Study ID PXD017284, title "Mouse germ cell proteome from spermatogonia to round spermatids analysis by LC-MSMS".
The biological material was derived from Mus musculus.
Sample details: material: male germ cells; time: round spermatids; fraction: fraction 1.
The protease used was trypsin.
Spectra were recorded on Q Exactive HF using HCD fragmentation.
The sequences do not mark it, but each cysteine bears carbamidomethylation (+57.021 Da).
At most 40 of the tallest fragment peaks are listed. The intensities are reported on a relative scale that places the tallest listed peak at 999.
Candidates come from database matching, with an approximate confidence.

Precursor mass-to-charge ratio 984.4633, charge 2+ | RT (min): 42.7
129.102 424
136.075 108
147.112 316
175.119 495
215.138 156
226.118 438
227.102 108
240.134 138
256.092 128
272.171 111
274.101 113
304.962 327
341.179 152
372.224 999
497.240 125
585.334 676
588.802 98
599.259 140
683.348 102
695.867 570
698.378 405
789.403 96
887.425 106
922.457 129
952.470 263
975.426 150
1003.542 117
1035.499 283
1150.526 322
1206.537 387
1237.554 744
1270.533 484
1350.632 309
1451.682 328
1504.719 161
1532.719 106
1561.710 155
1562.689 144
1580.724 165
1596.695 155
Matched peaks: y_1 at 147.112; y_3 at 372.224; y_6 at 698.378; b_4 at 497.240; b_10 at 1270.533; b_13 at 1596.695; y_1-H2O at 129.102; b_10-CH4SO at 1206.537
Best match: RNPEPWEM(+15.99)VDPTQPQK, probability 90%
Elemental formula: C85H130N24O28S; Error: -4.4 ppm; Matched intensity: 31%; Source protein: Normal mucosa of esophagus-specific gene 1 protein (Nmes1, Q810Q5); Organism: Mus musculus